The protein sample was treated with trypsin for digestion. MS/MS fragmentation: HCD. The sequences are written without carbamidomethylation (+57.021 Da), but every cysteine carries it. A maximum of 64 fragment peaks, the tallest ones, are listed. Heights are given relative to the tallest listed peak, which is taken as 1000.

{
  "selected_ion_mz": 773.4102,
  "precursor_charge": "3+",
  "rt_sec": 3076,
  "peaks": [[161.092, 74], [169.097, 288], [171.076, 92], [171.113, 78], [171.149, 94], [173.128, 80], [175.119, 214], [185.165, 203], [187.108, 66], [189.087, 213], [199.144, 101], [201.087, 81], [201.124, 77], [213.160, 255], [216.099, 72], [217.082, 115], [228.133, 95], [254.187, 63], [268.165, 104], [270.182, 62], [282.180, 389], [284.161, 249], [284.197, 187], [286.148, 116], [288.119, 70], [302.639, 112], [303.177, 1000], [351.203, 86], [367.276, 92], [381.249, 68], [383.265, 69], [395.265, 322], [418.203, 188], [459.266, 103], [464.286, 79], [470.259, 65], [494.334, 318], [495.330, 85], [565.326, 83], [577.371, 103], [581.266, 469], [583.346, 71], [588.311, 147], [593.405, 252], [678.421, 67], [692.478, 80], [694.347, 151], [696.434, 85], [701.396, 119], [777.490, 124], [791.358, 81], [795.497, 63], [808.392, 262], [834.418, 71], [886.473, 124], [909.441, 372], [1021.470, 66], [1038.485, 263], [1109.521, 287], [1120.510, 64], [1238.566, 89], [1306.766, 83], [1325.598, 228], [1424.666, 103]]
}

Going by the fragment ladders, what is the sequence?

Neutral mass 2317.209 Da (precursor m/z 773.4102, 3+).

y ions: C-terminus first, starting mass water plus a proton (19.018):
y1 175.119: +156.101 = R
y2 303.177: +128.058 = Q
y3 418.203: +115.026 = D
y4 581.266: +163.063 = Y
y5 694.347: +113.081 = L/I
y6 808.392: +114.045 = N
y7 909.441: +101.049 = T
y8 1038.485: +129.044 = E
y9 1109.521: +71.036 = A
y10 1238.566: +129.045 = E
y11 1325.598: +87.032 = S
y12 1424.666: +99.068 = V
Between the last y ion and the whole peptide (MH+): 893.55 = a gap (residues unknown)

Series: b; read from: N-terminus; start: a proton (1.007):
b2 189.087: +188.080 = maybe G + M, or S + T; order not shown
b 470.259: +281.172 = a gap (residues unknown)
b 583.346: +113.087 = L/I
b 696.434: +113.088 = L/I
b 795.497: +99.063 = V

Across the two ladders, b 795.497 to the complement of y 1424.666: 99.06 = V

Reading, N- to C-terminus: [gap 188.080][gap 281.172]LLVVVSEAETNLYDQR (unresolved stretches are given as masses). L stands for leucine or isoleucine, which have the same mass.

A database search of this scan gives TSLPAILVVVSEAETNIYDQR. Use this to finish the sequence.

TS accounts for the 188.080 gap (calc. 188.080).
LPA accounts for the 281.172 gap (calc. 281.174).
Whole peptide: calculated 2317.217 Da, measured 2317.209.

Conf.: very high
Assignments: 161.092 (a2), 169.097 (int. PA), 171.076 (b2-H2O), 171.149 (int. VV-CO), 173.128 (int. SL-CO), 175.119 (y1), 185.165 (int. LV-CO), 187.108 (int. VS), 189.087 (b2), 199.144 (int. VV), 201.087 (int. EA), 201.124 (int. SL), 213.160 (int. LV), 216.099 (int. TN), 217.082 (int. SE), 228.133 (int. NI), 282.180 (int. LPA), 284.161 (b3-H2O), 286.148 (y2-NH3), 288.119 (int. SEA), 303.177 (y2), 395.265 (int. LPAI), 418.203 (y3), 470.259 (b5), 494.334 (int. PAILV), 581.266 (y4), 583.346 (b6), 593.405 (int. PAILVV), 678.421 (b7-H2O), 694.347 (y5), 696.434 (b7), 777.490 (b8-H2O), 795.497 (b8), 808.392 (y6), 909.441 (y7), 1038.485 (y8), 1109.521 (y9), 1238.566 (y10), 1325.598 (y11), 1424.666 (y12)